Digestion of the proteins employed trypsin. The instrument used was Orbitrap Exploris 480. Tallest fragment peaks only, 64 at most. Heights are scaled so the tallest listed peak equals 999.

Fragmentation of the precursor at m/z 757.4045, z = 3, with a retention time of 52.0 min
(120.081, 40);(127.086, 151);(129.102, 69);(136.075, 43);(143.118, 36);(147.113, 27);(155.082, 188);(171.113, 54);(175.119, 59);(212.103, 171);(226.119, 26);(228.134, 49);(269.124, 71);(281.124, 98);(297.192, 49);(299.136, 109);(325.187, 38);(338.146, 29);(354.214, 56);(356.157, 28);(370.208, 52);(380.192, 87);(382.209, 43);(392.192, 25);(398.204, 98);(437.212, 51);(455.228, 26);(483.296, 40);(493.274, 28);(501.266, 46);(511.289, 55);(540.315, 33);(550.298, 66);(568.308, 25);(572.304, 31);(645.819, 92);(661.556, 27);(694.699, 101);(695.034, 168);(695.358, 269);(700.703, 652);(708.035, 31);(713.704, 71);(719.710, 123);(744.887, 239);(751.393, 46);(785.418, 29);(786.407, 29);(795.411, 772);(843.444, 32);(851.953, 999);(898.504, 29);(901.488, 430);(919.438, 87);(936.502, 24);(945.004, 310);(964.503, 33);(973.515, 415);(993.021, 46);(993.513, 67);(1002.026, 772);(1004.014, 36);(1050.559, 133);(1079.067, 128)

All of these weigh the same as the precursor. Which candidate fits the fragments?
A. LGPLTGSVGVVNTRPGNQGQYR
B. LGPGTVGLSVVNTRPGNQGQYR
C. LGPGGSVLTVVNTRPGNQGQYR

Candidate C, LGPGGSVLTVVNTRPGNQGQYR. How many b and y ions match? 9 for A, 11 for B and 17 for C.

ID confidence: 99%
Ions assigned: GP-CO internal 127.086 | Y immonium 136.075 | a2 143.118 | GP internal 155.082 | b2 171.113 | y1 175.119 | GPG internal 212.103 | PGN internal 269.124 | a4 297.192 | PGGS internal 299.136 | b4 325.187 | a5 354.214 | b5 382.209 | PGGSV internal 398.204 | PGGSVL internal 511.289 | a7 540.315 | b7-H2O 550.298 | b7 568.308 | y11++ 645.819 | y12++ 695.358 | y20+++ 700.703 | y21+++ 719.710 | y13++ 744.887 | y14-H2O++ 786.407 | y14++ 795.411 | y15-NH3++ 843.444 | y15++ 851.953 | y16++ 901.488 | y8 919.438 | y17++ 945.004 | y18-H2O++ 964.503 | y18++ 973.515 | y19-H2O++ 993.021 | y19-NH3++ 993.513 | y19++ 1002.026 | y20++ 1050.559 | y21++ 1079.067